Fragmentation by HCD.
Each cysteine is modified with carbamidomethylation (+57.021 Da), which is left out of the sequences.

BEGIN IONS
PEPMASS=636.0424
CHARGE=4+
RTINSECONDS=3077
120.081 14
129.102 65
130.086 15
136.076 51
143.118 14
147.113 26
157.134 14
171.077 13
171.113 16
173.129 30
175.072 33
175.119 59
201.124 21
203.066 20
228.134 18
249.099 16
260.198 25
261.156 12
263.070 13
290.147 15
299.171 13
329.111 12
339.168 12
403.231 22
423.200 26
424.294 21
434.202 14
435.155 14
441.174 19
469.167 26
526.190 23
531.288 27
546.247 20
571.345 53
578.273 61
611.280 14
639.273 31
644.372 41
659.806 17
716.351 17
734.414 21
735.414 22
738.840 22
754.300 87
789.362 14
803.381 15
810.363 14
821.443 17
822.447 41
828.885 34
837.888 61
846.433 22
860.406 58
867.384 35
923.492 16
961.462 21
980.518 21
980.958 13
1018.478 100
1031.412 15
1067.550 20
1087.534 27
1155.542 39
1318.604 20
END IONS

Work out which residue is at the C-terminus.
R (arginine).

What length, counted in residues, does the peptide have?
Length: 23 residues.

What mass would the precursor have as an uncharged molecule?
2540.140 Da, the result of (m/z minus 1.00728) times 4.

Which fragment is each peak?
175.12 y1, 290.15 y2, 403.23 y3, 531.29 y4, 644.37 y5, 846.43 y7, 961.46 y8, 1018.48 y9, 1155.54 y10, 578.27 y10++, 1318.60 y11, 659.81 y11++, 738.84 y13++, 789.36 y14++, 837.89 y15++, 201.12 b2, 639.27 b6, 867.38 b8, 828.89 y15-H2O++, 173.13 a2, 611.28 a6, 143.12 int(GI-CO), 171.11 int(GI), 175.07 int(SD-CO), 203.07 int(SD), 423.20 int(HGID), 469.17 int(SDEH), 136.08 imm. Y

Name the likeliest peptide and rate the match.
* ISDEHGIDPTGTYHGDSDLQLDR (prob. 98%)

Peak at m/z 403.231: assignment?
m/z 403.231 is due to y3, that is, the last 3 residues (LDR), charge 1+.

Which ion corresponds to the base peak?
Peak at m/z 1018.478, assigned y9: the last 9 residues (GDSDLQLDR), charge 1+.

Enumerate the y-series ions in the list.
y1, y2, y3, y4, y5, y7, y8, y9, y10, y11, y13, y14 and y15.

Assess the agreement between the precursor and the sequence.
The calculated m/z equals 636.0427; accordingly, the error equals -0.4 ppm.